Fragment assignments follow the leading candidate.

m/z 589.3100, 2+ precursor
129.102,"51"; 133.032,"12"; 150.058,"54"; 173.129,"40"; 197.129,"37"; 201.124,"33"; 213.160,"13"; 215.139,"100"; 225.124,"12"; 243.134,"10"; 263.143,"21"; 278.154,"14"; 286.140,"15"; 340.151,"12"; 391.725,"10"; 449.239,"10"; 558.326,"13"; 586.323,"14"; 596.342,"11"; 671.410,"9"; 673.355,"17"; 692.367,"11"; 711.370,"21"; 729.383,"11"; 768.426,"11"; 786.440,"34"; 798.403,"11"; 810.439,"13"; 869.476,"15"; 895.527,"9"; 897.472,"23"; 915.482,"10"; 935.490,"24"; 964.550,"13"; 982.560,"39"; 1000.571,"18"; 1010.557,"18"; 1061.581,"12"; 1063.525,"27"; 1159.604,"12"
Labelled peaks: 150.058 y1 +M | 263.143 y2 +L | 449.239 y4 +VS | 692.367 y6 +KD | 935.490 y8 +DK | 243.134 b2 +EI | 729.383 b6 | 915.482 b8 +VS | 225.124 b2-H2O | 340.151 b3-H2O | 596.342 b5-H2O | 711.370 b6-H2O | 810.439 b7-H2O | 897.472 b8-H2O | 1010.557 b9-H2O | 215.139 a2 | 173.129 int. SL-CO | 201.124 int. SL
Ranked matches:
  EIDKKDVSLM (confident)
Formula: C50H88N12O18S
Explained intensity: 52%
Bond coverage: 5 of 9
Peptide ends: one end was not made by the enzyme
Residues whose order the peaks leave open: E1-I2, D3-K4, K5-D6, V7-S8

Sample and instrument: Organism(s): Caenorhabditis elegans. The sample was digested using chymotrypsin.